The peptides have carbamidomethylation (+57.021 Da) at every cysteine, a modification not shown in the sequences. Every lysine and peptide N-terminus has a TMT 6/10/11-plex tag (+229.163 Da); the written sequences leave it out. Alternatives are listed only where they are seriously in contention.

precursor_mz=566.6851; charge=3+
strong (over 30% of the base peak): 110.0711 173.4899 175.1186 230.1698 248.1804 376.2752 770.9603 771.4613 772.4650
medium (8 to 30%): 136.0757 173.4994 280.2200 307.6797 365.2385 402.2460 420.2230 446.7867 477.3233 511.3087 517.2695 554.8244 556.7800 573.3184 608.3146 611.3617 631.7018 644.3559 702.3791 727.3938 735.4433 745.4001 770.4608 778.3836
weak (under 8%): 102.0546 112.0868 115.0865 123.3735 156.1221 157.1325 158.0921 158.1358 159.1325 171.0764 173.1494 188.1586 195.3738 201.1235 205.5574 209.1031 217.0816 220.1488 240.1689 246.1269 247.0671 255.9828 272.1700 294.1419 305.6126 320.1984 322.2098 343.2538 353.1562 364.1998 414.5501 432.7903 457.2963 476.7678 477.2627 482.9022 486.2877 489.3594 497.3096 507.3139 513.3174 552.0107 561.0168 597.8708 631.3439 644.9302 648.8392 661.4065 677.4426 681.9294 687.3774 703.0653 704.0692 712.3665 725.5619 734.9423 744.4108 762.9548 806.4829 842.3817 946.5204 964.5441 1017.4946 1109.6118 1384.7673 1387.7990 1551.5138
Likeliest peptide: FKGTESITK [fairly high]
Mods: only the fixed ones
Precursor mass error: +0.2 ppm
Backbone bonds with an ion: 7 of 8
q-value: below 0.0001
Protein match: peptidylprolyl isomerase (FKBP3, A0A8D1UXN8)
Protein's organism: Sus scrofa
Residues the ladder does not order: G3-T4
Annotation:
102.0546,immonium E
230.1698,cleaved tag
376.2752,y1
446.7867,b4++
477.3233,y2
511.3087,b5++
554.8244,b6++
611.3617,b7++
661.4065,y8++
677.4426,y4
806.4829,y5
964.5441,y7

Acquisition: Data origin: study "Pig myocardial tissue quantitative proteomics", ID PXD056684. Organism of origin: Sus scrofa domesticus. Conditions of this sample: strain: Large White; material: myocardial tissue. For digestion, trypsin was used. Instrument: Orbitrap Fusion, HCD.